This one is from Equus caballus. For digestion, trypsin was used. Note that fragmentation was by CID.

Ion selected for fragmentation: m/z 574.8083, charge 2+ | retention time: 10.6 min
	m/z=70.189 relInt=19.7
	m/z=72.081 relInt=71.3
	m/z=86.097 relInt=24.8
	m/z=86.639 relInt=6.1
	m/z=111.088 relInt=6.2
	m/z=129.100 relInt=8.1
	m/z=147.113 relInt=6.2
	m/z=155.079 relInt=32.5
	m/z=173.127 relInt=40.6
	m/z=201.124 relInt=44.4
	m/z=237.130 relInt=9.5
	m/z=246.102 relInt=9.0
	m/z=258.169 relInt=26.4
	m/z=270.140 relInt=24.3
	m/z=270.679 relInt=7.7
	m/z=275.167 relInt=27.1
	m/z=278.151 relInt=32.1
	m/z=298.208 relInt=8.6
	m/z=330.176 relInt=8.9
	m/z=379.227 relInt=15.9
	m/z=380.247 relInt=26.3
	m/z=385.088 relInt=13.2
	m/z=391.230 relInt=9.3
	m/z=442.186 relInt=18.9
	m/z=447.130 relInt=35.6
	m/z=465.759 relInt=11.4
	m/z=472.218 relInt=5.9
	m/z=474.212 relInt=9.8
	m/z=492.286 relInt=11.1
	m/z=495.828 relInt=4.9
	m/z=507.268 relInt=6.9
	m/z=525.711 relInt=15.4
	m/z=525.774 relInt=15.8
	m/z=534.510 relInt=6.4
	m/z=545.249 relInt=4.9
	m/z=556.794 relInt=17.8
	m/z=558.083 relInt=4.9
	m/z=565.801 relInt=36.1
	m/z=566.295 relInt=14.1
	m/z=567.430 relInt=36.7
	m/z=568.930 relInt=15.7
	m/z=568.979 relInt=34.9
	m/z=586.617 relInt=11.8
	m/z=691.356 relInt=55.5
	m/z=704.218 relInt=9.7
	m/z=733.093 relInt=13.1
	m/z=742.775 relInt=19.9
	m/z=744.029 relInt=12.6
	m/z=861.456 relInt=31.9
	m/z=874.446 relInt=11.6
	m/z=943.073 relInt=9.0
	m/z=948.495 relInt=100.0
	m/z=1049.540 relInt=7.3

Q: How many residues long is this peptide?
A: Peptide length = 11 residues.

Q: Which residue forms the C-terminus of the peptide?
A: Lysine, symbol K.

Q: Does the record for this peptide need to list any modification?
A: Yes. Present: deamidation on N6.

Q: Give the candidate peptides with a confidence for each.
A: VTSGLN(deam)STIQK (90%)

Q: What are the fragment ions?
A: 72.08 imm V, 86.10 imm L/I, 129.10 y1-H2O, 147.11 y1, 173.13 a2, 201.12 b2, 270.14 b3-H2O, 275.17 y2, 565.80 prec-H2O++, 566.30 prec-NH3++, 691.36 y6, 861.46 y8, 874.45 b9, 948.50 y9, 1049.54 y10